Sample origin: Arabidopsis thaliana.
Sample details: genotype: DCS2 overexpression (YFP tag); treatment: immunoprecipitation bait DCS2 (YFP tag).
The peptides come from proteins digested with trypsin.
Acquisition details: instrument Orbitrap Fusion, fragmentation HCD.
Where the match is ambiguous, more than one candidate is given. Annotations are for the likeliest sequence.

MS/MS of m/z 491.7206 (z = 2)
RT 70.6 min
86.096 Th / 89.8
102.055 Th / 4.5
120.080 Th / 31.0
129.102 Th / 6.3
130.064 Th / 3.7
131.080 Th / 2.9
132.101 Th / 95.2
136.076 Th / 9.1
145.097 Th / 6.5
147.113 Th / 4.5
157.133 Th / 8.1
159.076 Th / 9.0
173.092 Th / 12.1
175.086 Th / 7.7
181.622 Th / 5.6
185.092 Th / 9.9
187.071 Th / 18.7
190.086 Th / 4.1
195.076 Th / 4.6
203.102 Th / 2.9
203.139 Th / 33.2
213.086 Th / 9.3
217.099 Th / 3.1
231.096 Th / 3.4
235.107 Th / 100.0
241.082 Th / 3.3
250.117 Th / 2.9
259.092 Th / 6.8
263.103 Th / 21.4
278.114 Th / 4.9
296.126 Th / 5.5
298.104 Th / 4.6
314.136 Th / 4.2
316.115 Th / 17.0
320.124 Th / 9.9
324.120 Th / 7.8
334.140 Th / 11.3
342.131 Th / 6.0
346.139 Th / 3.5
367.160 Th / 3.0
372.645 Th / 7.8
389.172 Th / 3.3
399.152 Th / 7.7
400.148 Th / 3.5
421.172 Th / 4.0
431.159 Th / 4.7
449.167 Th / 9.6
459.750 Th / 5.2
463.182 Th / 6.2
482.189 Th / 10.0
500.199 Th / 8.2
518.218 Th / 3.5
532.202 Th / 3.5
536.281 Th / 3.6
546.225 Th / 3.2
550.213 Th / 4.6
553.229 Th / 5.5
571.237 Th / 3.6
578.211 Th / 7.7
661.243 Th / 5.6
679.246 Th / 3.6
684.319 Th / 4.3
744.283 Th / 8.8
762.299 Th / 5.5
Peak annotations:
86.096	Imm-L/I
102.055	Imm-E
120.080	Imm-F
132.101	y1
145.097	int TA-CO
159.076	int GE-CO
173.092	int TA
185.092	int TT-H2O
187.071	int GE
203.102	int TT
203.139	y2
213.086	int ET-H2O
231.096	int ET
235.107	a2
241.082	int EE-H2O
259.092	int EE
263.103	b2
298.104	int GEE-H2O
316.115	int GEE
320.124	b3
334.140	int FGE
421.172	a4
431.159	b4-H2O
449.167	b4
463.182	int FGEE
550.213	a5
578.211	b5
661.243	b6-H2O
762.299	b7-H2O
Potential peptides: {"DFGEETTAL": "confident"}
Mods: none
Matched intensity: 75%
Cleavages seen: 6 of 8
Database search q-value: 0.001
Neutral mass: 981.427 Da
Order taken from the database: D1-F2